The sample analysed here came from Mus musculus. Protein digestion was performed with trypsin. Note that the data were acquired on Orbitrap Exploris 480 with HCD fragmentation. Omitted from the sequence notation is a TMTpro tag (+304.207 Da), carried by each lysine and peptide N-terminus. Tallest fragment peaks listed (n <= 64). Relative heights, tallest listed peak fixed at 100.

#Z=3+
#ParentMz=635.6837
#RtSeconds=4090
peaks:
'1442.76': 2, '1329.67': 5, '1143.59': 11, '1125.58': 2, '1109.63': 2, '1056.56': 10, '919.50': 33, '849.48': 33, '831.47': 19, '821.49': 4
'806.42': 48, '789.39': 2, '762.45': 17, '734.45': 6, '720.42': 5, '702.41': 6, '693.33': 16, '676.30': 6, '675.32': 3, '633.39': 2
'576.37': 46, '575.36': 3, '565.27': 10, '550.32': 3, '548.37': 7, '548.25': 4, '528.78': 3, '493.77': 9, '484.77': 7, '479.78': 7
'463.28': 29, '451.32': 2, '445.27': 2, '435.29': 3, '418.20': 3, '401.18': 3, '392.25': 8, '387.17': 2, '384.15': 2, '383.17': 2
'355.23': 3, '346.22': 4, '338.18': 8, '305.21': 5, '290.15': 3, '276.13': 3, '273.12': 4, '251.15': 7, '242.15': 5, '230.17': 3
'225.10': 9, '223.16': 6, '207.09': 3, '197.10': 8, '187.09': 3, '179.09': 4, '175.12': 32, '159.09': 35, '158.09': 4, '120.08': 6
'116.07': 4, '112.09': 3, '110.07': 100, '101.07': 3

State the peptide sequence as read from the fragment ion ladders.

The precursor m/z of 635.6837 at charge 3+ translates to a neutral mass of 1904.029 Da.

We read the y series from the C-terminus, starting from water plus a proton (19.018):
y1 175.12: +156.10 = R
y2 290.15: +115.03 = D
y3 418.20: +128.05 = Q
y4 565.27: +147.07 = F
y5 693.33: +128.06 = Q
y6 806.42: +113.09 = L/I
y7 919.50: +113.08 = L/I
y8 1056.56: +137.06 = H
y9 1143.59: +87.03 = S
y10 1329.67: +186.08 = W
y11 1442.76: +113.09 = L/I
Last y -> MH+ (whole peptide): 462.28 = a gap, perhaps A + S, or G + T, after taking off the terminal +304.21

For the b series, read from the N-terminus and start from a proton (1.007):
b1 392.25: +391.24 = S with the terminal +304.21
b2 463.28: +71.03 = A
b3 576.37: +113.09 = L/I
b4 762.45: +186.08 = W
b5 849.48: +87.03 = S

Matched peptide: SALWSHLLQFQDR. Calculated mass: 1904.023 Da. The masses do not tell L from I, so that choice is not read from the ladders.

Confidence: secure, 99%
Matched peaks:
101.07 → Imm-Q
110.07 → Imm-H
112.09 → Imm-R-NH3
120.08 → Imm-F
158.09 → y1-NH3
159.09 → Imm-W
175.12 → y1
197.10 → internal-SH-CO
207.09 → internal-SH-H2O
223.16 → internal-HL-CO
225.10 → internal-SH
242.15 → internal-LQ
251.15 → internal-HL
273.12 → y2-NH3
276.13 → internal-QF
290.15 → y2
305.21 → tag ion
338.18 → internal-SHL
355.23 → internal-LLQ
392.25 → b1
401.18 → y3-NH3
418.20 → y3
435.29 → a2
445.27 → b2-H2O
463.28 → b2
484.77 → b6-H2O 2+
493.77 → b6 2+
528.78 → y8 2+
548.25 → y4-NH3
548.37 → a3
550.32 → b7 2+
565.27 → y4
576.37 → b3
675.32 → y5-H2O
676.30 → y5-NH3
693.33 → y5
734.45 → a4
762.45 → b4
789.39 → y6-NH3
806.42 → y6
821.49 → a5
831.47 → b5-H2O
849.48 → b5
919.50 → y7
1056.56 → y8
1125.58 → y9-H2O
1143.59 → y9
1329.67 → y10
1442.76 → y11